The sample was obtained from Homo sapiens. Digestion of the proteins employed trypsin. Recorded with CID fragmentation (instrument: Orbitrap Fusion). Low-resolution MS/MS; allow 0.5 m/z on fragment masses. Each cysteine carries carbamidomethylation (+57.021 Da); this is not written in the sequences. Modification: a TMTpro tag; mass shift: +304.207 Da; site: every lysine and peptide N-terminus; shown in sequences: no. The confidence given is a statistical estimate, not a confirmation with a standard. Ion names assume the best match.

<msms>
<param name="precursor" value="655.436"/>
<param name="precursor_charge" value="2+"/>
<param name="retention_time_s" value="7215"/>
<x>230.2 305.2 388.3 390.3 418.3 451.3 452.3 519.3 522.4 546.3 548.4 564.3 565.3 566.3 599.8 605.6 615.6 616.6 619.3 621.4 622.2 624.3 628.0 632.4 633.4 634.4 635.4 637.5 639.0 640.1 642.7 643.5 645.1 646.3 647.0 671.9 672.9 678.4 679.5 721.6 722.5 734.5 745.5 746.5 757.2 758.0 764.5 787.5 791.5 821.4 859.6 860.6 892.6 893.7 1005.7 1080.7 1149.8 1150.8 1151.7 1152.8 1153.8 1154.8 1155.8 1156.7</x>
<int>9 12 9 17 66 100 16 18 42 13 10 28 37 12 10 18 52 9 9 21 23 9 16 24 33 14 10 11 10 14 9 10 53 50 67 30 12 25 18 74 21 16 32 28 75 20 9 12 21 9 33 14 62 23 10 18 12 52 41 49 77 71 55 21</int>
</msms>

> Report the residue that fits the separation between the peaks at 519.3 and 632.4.
Gap of 113.1 observed, consistent with residue mass 113.1 for leucine or isoleucine (L/I).

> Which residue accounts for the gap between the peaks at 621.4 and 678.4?
Gap: 57.0 | Match: glycine (G) | Residue mass: 57.0

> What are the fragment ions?
a(1) = 390.3; b(1) = 418.3; y(1) = 451.3; y(1) M+1 = 452.3; b(2) = 519.3; y(2)-H2O = 546.3; y(2) = 564.3; y(3) = 621.4; b(3) = 632.4; y(4) = 678.4; y(5) = 791.5; b(6) = 859.6; b(6) M+1 = 860.6; y(6) = 892.6; y(6) M+1 = 893.7

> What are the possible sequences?
1. LTIGGIK, probability 0.95

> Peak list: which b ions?
b1, b2, b3 and b6.

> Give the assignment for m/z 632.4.
The annotation at m/z 632.4 is b(3), which stands for the first 3 residues (LTI), charge 1+.

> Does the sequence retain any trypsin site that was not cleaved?
Zero missed sites.